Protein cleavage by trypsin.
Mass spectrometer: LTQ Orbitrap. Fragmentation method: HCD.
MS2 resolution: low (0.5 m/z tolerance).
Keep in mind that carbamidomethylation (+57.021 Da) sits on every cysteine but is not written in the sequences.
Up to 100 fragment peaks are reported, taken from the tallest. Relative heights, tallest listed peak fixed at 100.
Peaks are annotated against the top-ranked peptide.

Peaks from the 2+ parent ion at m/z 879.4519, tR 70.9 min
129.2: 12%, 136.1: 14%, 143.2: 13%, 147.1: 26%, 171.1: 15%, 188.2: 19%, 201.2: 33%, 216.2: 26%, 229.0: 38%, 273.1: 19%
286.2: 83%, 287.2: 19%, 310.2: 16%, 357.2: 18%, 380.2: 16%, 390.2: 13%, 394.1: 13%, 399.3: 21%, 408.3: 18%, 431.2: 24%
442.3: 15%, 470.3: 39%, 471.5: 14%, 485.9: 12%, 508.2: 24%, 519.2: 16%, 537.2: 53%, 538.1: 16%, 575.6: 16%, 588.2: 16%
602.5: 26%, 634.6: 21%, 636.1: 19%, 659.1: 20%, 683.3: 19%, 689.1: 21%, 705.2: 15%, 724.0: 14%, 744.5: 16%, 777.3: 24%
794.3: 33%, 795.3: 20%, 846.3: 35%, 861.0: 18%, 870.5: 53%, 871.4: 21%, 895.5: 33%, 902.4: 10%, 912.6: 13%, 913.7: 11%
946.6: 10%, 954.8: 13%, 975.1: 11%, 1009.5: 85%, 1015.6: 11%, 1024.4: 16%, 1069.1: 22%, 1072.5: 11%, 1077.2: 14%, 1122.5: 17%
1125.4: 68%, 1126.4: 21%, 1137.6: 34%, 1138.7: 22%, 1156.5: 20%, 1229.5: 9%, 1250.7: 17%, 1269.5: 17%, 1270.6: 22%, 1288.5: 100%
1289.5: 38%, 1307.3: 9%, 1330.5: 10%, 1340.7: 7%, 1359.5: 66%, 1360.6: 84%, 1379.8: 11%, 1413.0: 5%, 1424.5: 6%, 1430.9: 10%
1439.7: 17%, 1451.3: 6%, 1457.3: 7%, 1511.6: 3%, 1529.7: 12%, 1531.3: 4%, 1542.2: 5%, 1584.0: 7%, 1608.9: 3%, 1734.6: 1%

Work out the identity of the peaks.
147.1	y1 +K
390.2	y4 +ATA
602.5	y6 +LV
846.3	y8 +ED
1009.5	y9 +Y
1137.6	y10 +K
1250.7	y11 +I
1379.8	y12 +E
216.2	b2 +NT
508.2	b4 +YE
912.6	b7 +IKY
1156.5	b9 +ED
1269.5	b10 +L
1439.7	b12 +VA
1024.4	b8-NH3
188.2	a2
1340.7	a11
870.5	prec-H2O(2+)
136.1	imm Y
1138.7	y10 13C

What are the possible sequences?
#1 NTYEIKYEDLVATAK (very high)